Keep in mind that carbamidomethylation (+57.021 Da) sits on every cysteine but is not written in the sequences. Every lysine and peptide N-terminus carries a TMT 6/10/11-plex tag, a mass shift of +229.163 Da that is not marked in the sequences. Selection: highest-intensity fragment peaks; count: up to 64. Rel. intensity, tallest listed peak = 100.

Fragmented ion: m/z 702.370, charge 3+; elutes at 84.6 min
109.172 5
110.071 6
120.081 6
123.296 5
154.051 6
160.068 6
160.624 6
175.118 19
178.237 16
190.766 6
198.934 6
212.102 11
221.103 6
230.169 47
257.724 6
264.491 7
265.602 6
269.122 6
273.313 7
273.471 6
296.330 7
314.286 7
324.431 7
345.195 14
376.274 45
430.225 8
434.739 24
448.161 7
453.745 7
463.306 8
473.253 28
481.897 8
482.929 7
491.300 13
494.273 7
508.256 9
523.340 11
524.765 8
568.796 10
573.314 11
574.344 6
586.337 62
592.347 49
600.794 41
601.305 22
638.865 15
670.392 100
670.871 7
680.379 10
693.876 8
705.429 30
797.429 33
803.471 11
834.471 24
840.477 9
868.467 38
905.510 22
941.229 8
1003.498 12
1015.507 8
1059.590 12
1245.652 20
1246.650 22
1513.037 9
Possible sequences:
1. QDLPNAM[Oxidation]NAAEITDK (0.95)
Formula: C83[13C]8H151N21[15N]2O31S; Monoisotopic mass: 2104.0876 Da; Share of listed intensity explained: 40%; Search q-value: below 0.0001; Observed mass: 2104.088 Da
Labelled peaks:
230.169 tag ion
376.274 y1
473.253 b2
491.300 y2
586.337 b3
592.347 y3
705.429 y4
797.429 b5
834.471 y5
840.477 a6
868.467 b6
905.510 y6
1015.507 b7

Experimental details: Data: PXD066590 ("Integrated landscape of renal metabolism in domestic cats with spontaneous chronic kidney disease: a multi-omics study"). The sample was taken from Felis catus. Protease for the digest: trypsin. Instrument | Orbitrap Fusion Lumos.